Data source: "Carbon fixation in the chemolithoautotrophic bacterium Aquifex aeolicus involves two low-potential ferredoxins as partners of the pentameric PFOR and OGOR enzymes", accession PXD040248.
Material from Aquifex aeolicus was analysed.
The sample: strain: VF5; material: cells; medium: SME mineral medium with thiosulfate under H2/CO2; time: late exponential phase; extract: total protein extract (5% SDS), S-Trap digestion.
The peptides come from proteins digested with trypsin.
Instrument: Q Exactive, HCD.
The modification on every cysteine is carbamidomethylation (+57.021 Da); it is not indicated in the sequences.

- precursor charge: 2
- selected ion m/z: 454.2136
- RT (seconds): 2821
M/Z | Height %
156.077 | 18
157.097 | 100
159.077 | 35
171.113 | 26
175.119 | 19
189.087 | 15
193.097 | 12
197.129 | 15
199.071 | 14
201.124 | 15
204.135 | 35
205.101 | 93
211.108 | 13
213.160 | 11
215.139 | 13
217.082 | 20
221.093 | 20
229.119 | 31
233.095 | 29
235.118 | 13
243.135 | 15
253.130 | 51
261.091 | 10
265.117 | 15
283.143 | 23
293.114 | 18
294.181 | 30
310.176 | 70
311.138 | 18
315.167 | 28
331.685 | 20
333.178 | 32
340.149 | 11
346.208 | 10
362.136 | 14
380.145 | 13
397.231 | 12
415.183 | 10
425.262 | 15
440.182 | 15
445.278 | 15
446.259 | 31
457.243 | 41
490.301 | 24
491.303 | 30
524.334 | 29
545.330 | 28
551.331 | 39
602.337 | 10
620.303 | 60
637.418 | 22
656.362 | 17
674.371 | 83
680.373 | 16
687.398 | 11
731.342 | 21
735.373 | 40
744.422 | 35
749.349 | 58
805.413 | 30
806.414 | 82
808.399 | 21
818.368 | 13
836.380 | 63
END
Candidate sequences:
- ASEYFYK, near certain, 99%
Formula: C44H58N8O13 | Monoisotopic mass: 906.4123 Da | Precursor error: +0.3 ppm | Matched intensity: 22% | Cleavages seen: 5 of 6 | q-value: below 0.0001 | Source protein: Probable DNA double-strand break repair Rad50 ATPase (rad50, O67124) | Taxon: Aquifex aeolicus | Precursor neutral mass: 906.413 Da
Assignments: {"310.176": "y2", "457.243": "y3", "620.303": "y4", "749.349": "y5", "836.380": "y6", "159.077": "b2", "731.342": "y5-H2O", "818.368": "y6-H2O", "362.136": "internal SEY-H2O", "380.145": "internal SEY", "440.182": "internal EYF"}